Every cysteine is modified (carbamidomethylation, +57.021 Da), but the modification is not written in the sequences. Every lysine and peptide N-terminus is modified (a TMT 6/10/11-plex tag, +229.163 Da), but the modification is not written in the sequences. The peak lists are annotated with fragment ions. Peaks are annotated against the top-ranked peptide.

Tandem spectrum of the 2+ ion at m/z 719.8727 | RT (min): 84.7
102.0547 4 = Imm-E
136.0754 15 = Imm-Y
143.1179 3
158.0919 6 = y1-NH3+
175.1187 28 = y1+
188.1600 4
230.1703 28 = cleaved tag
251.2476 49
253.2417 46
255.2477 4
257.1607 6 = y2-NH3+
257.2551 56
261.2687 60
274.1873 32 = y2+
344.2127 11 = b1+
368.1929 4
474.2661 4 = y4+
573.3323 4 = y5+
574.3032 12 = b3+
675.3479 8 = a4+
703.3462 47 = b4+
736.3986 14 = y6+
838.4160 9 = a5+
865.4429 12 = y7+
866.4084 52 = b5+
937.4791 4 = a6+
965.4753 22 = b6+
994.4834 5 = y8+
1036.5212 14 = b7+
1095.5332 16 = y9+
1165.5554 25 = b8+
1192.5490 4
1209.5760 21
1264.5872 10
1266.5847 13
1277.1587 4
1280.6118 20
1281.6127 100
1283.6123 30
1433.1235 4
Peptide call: NTEEYVAEVR
Assignment confidence: very high
PTMs: only the fixed ones
Chemical formula: C59[13C]4H100N15[15N]O22
Theoretical neutral mass: 1437.7303 Da
Precursor mass error: +0.4 ppm
Matched intensity: 47%
Backbone bonds with an ion: 9 of 9
Order not fixed by the main ion series: none

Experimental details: The sample was taken from Mytilus galloprovincialis. Recorded for this sample: run type: fraction series; material: gills; mixed conditions: control, solvent control (acetone) and TDCPP 10 µg/L at 7 and 28 days; extract: high pH reversed-phase peptide fraction; fraction: fraction 1. Digestion: trypsin. The peptides were measured on LTQ Orbitrap Elite.